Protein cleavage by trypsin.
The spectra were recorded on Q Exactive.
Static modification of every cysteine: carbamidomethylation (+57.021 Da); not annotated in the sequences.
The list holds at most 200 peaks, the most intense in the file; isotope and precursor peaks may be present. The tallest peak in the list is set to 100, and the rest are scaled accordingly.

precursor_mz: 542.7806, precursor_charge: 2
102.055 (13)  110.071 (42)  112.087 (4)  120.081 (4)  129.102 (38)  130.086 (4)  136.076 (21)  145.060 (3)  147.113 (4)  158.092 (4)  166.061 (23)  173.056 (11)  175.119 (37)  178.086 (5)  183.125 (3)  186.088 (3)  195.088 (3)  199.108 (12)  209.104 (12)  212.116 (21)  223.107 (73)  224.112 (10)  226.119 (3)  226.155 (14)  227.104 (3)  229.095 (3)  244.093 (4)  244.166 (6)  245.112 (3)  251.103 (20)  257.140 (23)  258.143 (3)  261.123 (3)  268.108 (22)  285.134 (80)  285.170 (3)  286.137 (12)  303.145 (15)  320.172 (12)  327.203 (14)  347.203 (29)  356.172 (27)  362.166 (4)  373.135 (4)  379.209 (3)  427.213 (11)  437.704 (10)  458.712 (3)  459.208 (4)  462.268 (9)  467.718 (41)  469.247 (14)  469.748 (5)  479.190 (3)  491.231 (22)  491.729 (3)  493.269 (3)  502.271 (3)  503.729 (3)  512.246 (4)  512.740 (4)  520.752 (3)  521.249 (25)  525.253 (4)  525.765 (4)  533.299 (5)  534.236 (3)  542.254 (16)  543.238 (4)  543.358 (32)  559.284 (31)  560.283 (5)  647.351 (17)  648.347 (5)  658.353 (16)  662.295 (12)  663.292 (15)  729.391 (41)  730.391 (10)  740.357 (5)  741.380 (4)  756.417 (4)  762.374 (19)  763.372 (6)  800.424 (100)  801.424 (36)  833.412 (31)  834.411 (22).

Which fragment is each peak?
175.119 y1 +R, 347.203 y3 +TA, 559.284 y5 +PD, 658.353 y6 +V, 729.391 y7 +A, 800.424 y8 +A, 469.247 y9^2 +H, 285.134 b2 +FH, 356.172 b3 +A, 427.213 b4 +A, 158.092 y1-NH3, 257.140 a2, 209.104 internal-HA, 379.209 internal-HAAV, 110.071 immonium H, 112.087 immonium R-NH3, 120.081 immonium F, 258.143 a2 isotope, 286.137 b2 isotope, 469.748 y9^2 isotope, 560.283 y5 isotope, 730.391 y7 isotope, 801.424 y8 isotope

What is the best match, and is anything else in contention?
FHAAVPDTAR
Posterior probability: 99%

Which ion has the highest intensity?
The peak at m/z 800.424 is the ion y8, which here means the last 8 residues (AAVPDTAR), charge 1+.

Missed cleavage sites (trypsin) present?
Missed sites: 0.

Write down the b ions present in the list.
b2, b3 and b4.

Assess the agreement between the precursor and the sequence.
The mass error is +0.5 ppm, as the calculated m/z is 542.7803.